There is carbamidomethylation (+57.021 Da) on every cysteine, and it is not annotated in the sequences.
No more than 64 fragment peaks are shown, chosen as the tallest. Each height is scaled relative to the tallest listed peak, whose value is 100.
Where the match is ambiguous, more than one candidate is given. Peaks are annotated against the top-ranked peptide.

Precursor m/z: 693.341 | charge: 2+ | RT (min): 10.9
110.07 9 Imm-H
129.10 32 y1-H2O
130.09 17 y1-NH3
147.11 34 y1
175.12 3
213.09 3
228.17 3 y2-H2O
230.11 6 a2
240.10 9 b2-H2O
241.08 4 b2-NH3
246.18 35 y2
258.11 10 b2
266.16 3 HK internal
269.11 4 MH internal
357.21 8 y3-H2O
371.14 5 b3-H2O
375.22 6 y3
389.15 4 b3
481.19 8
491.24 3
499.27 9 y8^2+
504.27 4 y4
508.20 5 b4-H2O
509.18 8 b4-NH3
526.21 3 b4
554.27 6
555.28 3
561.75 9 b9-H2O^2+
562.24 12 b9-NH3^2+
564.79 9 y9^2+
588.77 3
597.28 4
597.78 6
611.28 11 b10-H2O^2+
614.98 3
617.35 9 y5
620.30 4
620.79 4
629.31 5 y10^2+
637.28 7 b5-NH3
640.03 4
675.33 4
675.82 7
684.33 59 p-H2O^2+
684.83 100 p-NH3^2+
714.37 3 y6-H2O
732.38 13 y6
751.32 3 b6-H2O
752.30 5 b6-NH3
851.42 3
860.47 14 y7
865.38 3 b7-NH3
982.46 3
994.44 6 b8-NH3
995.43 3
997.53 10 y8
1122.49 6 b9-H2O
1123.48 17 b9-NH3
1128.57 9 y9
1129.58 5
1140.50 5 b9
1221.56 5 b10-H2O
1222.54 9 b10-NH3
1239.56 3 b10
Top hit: QEMHKDLEEVK
Confidence: 0.99
Also possible: none
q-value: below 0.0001; Measured neutral mass: 1384.667 Da; Order not fixed by the main ion series: none

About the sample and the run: Derived from Homo sapiens. Experimental condition: strain: LN308 glioblastoma cell line; material: conditioned medium (secretome); medium: serum-free DMEM; extract: ethanol-precipitated proteins, tryptic digest. Cleaved with trypsin. The instrument in this experiment was Q Exactive; ions were fragmented by HCD.